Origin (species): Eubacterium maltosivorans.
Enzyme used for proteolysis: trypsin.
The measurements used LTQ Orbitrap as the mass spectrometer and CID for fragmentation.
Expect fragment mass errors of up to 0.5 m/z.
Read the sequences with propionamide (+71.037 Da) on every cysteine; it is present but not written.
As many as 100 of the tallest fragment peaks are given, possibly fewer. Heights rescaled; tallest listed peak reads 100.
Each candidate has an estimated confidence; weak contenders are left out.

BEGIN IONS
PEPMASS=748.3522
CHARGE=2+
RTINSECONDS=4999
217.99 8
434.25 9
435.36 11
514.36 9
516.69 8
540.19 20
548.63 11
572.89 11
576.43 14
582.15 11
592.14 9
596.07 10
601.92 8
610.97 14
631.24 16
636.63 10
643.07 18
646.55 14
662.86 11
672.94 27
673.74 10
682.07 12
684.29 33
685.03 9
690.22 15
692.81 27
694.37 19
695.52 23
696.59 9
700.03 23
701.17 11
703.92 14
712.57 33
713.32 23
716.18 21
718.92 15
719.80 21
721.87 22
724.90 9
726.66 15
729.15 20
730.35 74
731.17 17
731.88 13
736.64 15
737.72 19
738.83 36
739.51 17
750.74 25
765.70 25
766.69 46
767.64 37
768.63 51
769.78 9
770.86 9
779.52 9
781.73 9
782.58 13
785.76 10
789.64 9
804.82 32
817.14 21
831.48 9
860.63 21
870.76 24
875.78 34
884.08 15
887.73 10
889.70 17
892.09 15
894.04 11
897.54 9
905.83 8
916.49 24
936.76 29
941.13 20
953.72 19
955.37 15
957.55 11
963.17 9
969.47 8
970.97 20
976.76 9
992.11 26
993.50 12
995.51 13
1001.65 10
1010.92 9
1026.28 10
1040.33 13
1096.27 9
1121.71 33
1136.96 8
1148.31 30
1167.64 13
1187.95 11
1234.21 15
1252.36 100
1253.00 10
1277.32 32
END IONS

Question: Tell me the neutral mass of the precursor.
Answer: A neutral mass of 1494.690 Da follows from (m/z − 1.00728) × 2.

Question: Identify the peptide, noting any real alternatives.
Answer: AM[+15.9949]EEDGTFELLPK
Certainty: 95%
Other candidates: n/a

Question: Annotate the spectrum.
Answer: 1252.36: b11, 712.57: y12 2+, 1277.32: y11, 1148.31: y10, 582.15: y5-NH3, 1026.28: b9, 592.14: b5

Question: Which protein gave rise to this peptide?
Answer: Small ribosomal subunit protein uS2 (rpsB, A0A2A5TA28), residues 119 to 131.

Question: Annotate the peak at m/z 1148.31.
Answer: The m/z 1148.31 peak is y10, meaning the last 10 residues (EDGTFELLPK), charge 1+.